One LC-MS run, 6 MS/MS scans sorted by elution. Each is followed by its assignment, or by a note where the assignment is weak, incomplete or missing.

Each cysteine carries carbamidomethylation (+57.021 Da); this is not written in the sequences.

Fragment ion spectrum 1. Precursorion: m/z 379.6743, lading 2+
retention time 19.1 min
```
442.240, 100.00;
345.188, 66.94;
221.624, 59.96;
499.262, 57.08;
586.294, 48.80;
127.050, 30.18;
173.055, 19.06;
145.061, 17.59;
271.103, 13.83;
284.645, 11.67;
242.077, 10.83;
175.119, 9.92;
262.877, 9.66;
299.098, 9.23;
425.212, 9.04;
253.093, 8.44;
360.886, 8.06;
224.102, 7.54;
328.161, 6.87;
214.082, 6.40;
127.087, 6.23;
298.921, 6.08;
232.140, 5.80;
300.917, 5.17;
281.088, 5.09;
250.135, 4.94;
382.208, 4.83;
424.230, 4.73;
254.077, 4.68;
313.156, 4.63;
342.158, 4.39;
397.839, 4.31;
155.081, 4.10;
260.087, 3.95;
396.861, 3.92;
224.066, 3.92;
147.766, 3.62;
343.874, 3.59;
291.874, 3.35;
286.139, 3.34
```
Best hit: GDSGPP[Oxidation]GR [0.75]; alternatively none of these [0.25]
Annotated peaks: 127.09 = internal GP-CO, 145.06 = a2, 155.08 = internal GP, 173.06 = b2, 175.12 = y1, 221.62 = y4++, 232.14 = y2, 242.08 = b3-H2O, 250.14 = y5++, 260.09 = b3, 284.65 = y6-H2O++, 299.10 = b4-H2O, 328.16 = y3-NH3, 342.16 = y7-H2O++, 345.19 = y3, 424.23 = y4-H2O, 425.21 = y4-NH3, 442.24 = y4, 499.26 = y5, 586.29 = y6

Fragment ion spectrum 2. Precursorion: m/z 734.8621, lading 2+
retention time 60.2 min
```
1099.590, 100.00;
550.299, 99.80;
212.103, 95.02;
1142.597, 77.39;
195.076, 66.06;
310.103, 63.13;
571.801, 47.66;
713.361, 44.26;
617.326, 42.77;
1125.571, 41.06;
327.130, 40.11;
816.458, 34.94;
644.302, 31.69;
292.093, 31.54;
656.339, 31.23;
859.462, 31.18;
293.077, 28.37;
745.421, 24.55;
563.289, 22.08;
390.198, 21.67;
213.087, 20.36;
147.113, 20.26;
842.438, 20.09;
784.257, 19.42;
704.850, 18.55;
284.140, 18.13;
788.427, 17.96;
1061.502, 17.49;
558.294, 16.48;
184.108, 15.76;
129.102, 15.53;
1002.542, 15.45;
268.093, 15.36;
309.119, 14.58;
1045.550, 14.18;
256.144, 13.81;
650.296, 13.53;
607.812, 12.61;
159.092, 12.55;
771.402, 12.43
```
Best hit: NPDPWAK[Carbamyl]NLNEK [0.90]
Intensity explained: 57%
Bond coverage: 8 of 11
Source protein: Serotransferrin (TF, P02787)
Order not shown by the fragments: N1-P2, N8-L9, N10-E11
Annotated peaks: 129.10 = y1-H2O, 147.11 = y1, 159.09 = imm W, 184.11 = a2, 195.08 = b2-NH3, 212.10 = b2, 213.09 = internal PD, 256.14 = internal PW-CO, 284.14 = internal PW, 309.12 = b3-H2O, 310.10 = b3-NH3, 327.13 = b3, 390.20 = y3, 563.29 = y9-NH3++, 571.80 = y9++, 617.33 = y5, 771.40 = y6-NH3, 788.43 = y6, 842.44 = y7-NH3, 859.46 = y7, 1045.55 = y8, 1125.57 = y9-NH3, 1142.60 = y9

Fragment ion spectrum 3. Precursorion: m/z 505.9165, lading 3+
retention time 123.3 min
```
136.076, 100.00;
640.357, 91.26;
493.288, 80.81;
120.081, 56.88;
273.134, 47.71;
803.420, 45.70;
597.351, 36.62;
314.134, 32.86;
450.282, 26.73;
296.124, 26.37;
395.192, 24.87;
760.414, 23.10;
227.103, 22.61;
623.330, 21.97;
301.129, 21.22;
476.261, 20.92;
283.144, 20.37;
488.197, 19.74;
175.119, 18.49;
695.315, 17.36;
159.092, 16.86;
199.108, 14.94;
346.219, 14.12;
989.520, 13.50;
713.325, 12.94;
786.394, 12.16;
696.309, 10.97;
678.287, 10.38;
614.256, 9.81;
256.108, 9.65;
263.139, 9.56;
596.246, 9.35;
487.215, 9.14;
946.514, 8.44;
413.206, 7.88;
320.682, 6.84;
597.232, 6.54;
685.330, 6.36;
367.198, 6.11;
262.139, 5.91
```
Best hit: NWPESVYFFK[Carbamyl]R [0.90]
Intensity explained: 78%
Bond coverage: 8 of 10
Source protein: Proteoglycan 4 (PRG4, Q92954)
Order not shown by the fragments: N1-W2, P3-E4
Annotated peaks: 120.08 = imm F, 136.08 = imm Y, 159.09 = imm W, 175.12 = y1, 199.11 = internal PE-CO, 227.10 = internal PE, 263.14 = internal VY, 273.13 = a2, 296.12 = internal PES-H2O, 301.13 = b2, 314.13 = internal PES, 320.68 = y4++, 346.22 = y2, 413.21 = internal PESV, 476.26 = y3-NH3, 493.29 = y3, 596.25 = b5-H2O, 597.23 = b5-NH3, 614.26 = b5, 623.33 = y4-NH3, 640.36 = y4, 685.33 = a6, 695.32 = b6-H2O, 713.33 = b6, 786.39 = y5-NH3, 803.42 = y5, 989.52 = y7

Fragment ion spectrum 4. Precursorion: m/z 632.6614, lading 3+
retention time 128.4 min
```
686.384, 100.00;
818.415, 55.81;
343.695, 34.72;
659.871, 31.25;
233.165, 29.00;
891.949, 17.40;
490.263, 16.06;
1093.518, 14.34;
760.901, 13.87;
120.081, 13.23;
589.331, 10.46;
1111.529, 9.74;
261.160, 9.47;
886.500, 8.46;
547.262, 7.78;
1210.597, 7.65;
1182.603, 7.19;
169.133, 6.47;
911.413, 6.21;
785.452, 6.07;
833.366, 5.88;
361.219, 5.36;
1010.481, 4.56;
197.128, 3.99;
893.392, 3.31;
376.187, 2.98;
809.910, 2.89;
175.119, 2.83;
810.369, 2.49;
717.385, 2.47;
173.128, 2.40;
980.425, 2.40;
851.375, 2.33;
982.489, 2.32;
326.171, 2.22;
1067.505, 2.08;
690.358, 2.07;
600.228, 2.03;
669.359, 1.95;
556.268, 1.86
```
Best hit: LFDSDPITVTVPVEVSR + a sodium ion in place of a proton (+21.982 Da) (site open) [0.90]
Source protein: Clusterin (CLU, P10909)
Annotated peaks: 120.08 = imm F, 169.13 = internal VP-CO, 175.12 = y1, 197.13 = internal VP, 233.17 = a2, 261.16 = b2, 326.17 = internal PVE, 343.70 = y6++, 361.22 = y3, 376.19 = b3, 490.26 = y4, 589.33 = y5, 600.23 = b5, 669.36 = y6-NH3, 686.38 = y6, 717.39 = y13++, 760.90 = y14++, 785.45 = y7, 810.37 = b7, 818.42 = y15++, 886.50 = y8, 891.95 = y16++, 911.41 = b8, 982.49 = a9, 1010.48 = b9, 1093.52 = b10-H2O, 1111.53 = b10, 1182.60 = a11, 1210.60 = b11

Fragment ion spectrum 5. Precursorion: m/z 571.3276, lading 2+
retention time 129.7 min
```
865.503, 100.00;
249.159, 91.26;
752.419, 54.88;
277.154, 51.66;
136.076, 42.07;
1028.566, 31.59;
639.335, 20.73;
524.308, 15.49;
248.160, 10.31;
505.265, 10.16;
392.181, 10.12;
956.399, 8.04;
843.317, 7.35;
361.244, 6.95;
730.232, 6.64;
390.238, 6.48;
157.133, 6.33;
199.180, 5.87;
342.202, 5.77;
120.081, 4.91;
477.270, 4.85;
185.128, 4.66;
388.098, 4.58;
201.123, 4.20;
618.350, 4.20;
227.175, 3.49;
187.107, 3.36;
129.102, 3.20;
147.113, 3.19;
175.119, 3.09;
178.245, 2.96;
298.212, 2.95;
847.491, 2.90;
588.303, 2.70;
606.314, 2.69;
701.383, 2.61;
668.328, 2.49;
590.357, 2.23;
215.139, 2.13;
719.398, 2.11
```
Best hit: IYILDYLTK [0.99]
Intensity explained: 86%
Bond coverage: 8 of 8
Source protein: CD109 antigen (CD109, Q6YHK3)
Order not shown by the fragments: none
Annotated peaks: 129.10 = y1-H2O, 136.08 = imm Y, 147.11 = y1, 199.18 = internal IL-CO, 215.14 = internal LT, 227.18 = internal IL, 248.16 = y2, 249.16 = a2, 277.15 = b2, 342.20 = internal ILD, 361.24 = y3, 390.24 = b3, 392.18 = internal LDY, 505.27 = internal YILD, 524.31 = y4, 590.36 = a5, 618.35 = b5, 639.34 = y5, 752.42 = y6, 847.49 = y7-H2O, 865.50 = y7, 1028.57 = y8

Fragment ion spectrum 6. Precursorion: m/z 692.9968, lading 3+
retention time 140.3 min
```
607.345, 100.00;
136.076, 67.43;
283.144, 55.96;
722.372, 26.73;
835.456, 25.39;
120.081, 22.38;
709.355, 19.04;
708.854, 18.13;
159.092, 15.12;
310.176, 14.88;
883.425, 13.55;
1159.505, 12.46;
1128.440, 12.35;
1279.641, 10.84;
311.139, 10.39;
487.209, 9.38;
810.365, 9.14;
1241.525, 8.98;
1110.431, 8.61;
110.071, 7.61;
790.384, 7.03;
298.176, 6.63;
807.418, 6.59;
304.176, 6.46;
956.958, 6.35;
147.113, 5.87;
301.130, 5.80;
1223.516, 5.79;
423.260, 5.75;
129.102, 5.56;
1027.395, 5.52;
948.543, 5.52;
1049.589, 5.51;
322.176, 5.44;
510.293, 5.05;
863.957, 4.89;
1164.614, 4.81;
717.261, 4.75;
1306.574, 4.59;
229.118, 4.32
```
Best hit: YFWYHN[Deamidated]DTLLDPSLYK picked at isotope +1 [0.90]
Intensity explained: 92%
Bond coverage: 15 of 15
Source protein: Cartilage intermediate layer protein 1 (CILP, O75339)
Order not shown by the fragments: none
Annotated peaks: 110.07 = imm H, 120.08 = imm F, 129.10 = y1-H2O, 136.08 = imm Y, 147.11 = y1, 159.09 = imm W, 229.12 = internal LD, 283.14 = a2, 298.18 = internal PSL, 301.13 = internal YH, 304.18 = y5++, 310.18 = y2, 311.14 = b2, 423.26 = y3, 487.21 = internal WYH, 510.29 = y4, 607.35 = y5, 708.85 = y12++, 709.36 = y12++ iso1, 722.37 = y6, 790.38 = y13++, 835.46 = y7, 883.43 = y14++, 948.54 = y8, 956.96 = y15++, 1027.40 = b7, 1049.59 = y9, 1110.43 = b8-H2O, 1128.44 = b8, 1164.61 = y10, 1223.52 = b9-H2O, 1241.53 = b9, 1279.64 = y11

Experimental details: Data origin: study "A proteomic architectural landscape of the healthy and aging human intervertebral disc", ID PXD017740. Origin (species): Homo sapiens. Experimental condition: material: intervertebral disc; extract: 4M guanidine hydrochloride extract, tryptic peptides; fraction: high pH reversed-phase fraction 2. Proteins were digested with trypsin. Spectra were acquired by HCD fragmentation; the instrument was Orbitrap Fusion Lumos.